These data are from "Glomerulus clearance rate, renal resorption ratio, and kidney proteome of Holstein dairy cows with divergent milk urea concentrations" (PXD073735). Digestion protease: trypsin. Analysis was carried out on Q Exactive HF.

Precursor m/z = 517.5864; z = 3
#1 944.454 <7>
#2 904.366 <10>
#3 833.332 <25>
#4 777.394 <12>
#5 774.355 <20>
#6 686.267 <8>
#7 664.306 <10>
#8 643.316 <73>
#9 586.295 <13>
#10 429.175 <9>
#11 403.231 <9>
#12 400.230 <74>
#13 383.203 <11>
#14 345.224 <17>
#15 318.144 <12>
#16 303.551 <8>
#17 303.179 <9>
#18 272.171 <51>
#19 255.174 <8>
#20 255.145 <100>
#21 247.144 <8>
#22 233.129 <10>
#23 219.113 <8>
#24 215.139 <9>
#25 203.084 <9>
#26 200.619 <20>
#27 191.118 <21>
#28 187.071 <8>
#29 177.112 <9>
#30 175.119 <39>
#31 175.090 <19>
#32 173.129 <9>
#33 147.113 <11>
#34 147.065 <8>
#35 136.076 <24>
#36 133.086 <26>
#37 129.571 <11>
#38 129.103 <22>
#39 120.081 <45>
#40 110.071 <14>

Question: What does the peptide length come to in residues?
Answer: Residue count: 15.

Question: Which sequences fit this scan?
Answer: AFQPYGLMGGEPGAR - 99%

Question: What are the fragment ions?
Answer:
mz,ion
120.081,immonium F
136.076,immonium Y
175.119,y1
187.071,internal GE
191.118,a2
200.619,y4++
219.113,b2
303.179,y3
318.144,internal PYG
383.203,y4-NH3
400.230,y4
586.295,y6
643.316,y7
664.306,b6
774.355,y8
777.394,b7
944.454,y10

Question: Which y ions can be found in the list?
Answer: y1, y3, y4, y6, y7, y8 and y10.

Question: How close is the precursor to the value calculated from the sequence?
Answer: The mass error is +1.7 ppm, as the calculated m/z is 517.5855.